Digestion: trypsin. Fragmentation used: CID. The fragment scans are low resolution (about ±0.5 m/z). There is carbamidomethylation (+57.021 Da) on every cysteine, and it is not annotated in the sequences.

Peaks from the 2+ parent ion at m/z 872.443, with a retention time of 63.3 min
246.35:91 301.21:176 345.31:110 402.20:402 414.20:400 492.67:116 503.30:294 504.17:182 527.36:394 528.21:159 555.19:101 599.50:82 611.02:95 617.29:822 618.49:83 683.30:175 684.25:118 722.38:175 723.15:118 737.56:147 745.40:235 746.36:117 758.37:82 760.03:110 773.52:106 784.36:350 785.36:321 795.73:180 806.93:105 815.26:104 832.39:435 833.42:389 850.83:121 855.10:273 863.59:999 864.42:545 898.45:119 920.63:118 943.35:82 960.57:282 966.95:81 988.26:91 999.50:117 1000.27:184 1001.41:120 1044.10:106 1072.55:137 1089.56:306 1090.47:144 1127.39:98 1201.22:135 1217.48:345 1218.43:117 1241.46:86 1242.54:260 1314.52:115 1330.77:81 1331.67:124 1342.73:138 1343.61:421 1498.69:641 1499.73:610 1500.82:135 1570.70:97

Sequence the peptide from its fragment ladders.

For the precursor at m/z 872.443 in charge state 2+, the neutral mass is 1742.871 Da.

y series, reading in from the C-terminus, initial value water plus a proton (19.018):
y ion 345.31: +326.29 = perhaps Y + Y
y ion 402.20: +56.89 = G
y ion 503.30: +101.10 = T
y ion 617.29: +113.99 = N
y ion 745.40: +128.11 = K/Q
y ion 832.39: +86.99 = S
y ion 960.57: +128.18 = K/Q
y ion 1089.56: +128.99 = E
y ion 1217.48: +127.92 = K/Q
y ion 1330.77: +113.29 = L/I
Taking the last y ion from MH+ leaves 413.11 = a stretch that the mass alone does not identify

The b series goes from the N-terminus, and its starting value is a proton (1.007):
b2 301.21: +300.20 = a mass that would fit H + Y, or N + W
b3 414.20: +112.99 = L/I
b4 527.36: +113.16 = L/I
b6 784.36: +257.00 = a mass that would fit A + W, or C(+57.02) + P, or E + K/Q, or R + T
b8 999.50: +215.14 = a mass that would fit K/Q + S, or N + T
b9 1127.39: +127.89 = K/Q
b10 1241.46: +114.07 = N
b11 1342.73: +101.27 = T
b ion 1498.69: +155.96 = a mass that would fit R, or G + V
Step from the final b ion to the whole peptide (MH+ - H2O): 227.18 = a mass that would fit A + R, or K/Q + V, or L/I + N

Across the two ladders, b 1498.69 to the complement of y 345.31: 99.11 = V

That gives [300.20 Da]LL(K/Q)E(K/Q)S(K/Q)NTGV[227.18 Da]; these steps do not settle the rest. Read L as L or I.

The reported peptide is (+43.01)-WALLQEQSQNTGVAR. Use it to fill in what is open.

300.20 Da is (+43.01)-WA, whose residues add up to 300.122.
227.18 Da is AR, whose residues add up to 227.138.
Its calculated mass is 1742.870 Da, and the precursor gives 1742.871.

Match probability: 90%
Fragment annotation: 345.31 y3; 402.20 y4; 503.30 y5; 617.29 y6; 745.40 y7; 832.39 y8; 960.57 y9; 1089.56 y10; 1217.48 y11; 1330.77 y12; 722.38 y13(2+); 758.37 y14(2+); 301.21 b2; 414.20 b3; 527.36 b4; 784.36 b6; 999.50 b8; 1127.39 b9; 1241.46 b10; 1342.73 b11; 1498.69 b13; 863.59 p-H2O(2+); 528.21 b4 13C; 618.49 y6 13C; 746.36 y7 13C; 1090.47 y10 13C; 1218.43 y11 13C; 1499.73 b13 13C